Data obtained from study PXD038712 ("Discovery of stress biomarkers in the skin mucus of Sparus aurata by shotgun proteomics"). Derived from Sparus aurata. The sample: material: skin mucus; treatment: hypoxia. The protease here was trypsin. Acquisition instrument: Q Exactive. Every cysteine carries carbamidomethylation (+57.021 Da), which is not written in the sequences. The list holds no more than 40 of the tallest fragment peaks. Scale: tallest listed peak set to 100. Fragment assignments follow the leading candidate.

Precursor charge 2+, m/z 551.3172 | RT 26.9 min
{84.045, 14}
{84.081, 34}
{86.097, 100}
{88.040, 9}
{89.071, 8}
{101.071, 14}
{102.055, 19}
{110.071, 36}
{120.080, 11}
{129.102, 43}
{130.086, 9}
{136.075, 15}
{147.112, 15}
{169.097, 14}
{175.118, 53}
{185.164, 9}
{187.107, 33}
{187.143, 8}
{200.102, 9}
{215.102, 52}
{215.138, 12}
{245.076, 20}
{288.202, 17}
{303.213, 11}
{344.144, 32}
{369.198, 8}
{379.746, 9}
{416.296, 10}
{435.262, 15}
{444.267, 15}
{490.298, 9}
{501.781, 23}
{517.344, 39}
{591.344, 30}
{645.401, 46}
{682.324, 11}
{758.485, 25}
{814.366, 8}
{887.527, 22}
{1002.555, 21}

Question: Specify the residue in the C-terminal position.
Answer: Arginine, i.e. R.

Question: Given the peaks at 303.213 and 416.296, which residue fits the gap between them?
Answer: The two peaks differ by 113.083; this matches leucine or isoleucine (L/I), residue mass 113.084.

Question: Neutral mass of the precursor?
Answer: 1100.620 Da, calculated as (m/z − 1.00728) × 2.

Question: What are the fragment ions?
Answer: 175.118 is y1 +R | 303.213 is y2 +K | 416.296 is y3 +I | 517.344 is y4 +T | 645.401 is y5 +Q | 758.485 is y6 +L | 379.746 is y6(2+) | 887.527 is y7 +E | 444.267 is y7(2+) | 1002.555 is y8 +D | 501.781 is y8(2+) | 215.102 is b2 +VD | 344.144 is b3 +E | 435.262 is y7-H2O(2+) | 187.107 is a2 | 187.143 is internal TI-CO | 215.138 is internal TI | 245.076 is internal DE | 84.045 is imm. E-H2O | 84.081 is imm. K-NH3 | 86.097 is imm. L/I | 88.040 is imm. D | 101.071 is imm. Q | 102.055 is imm. E

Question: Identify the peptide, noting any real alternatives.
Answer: VDELQTIKR
P(correct): 99%

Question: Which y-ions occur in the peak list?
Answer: y1, y2, y3, y4, y5, y6, y7 and y8.

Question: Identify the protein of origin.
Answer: Heterogeneous nuclear ribonucleoprotein C (LOC115572462, A0A671WNG3), residues 192 to 200.

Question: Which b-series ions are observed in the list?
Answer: b2 and b3.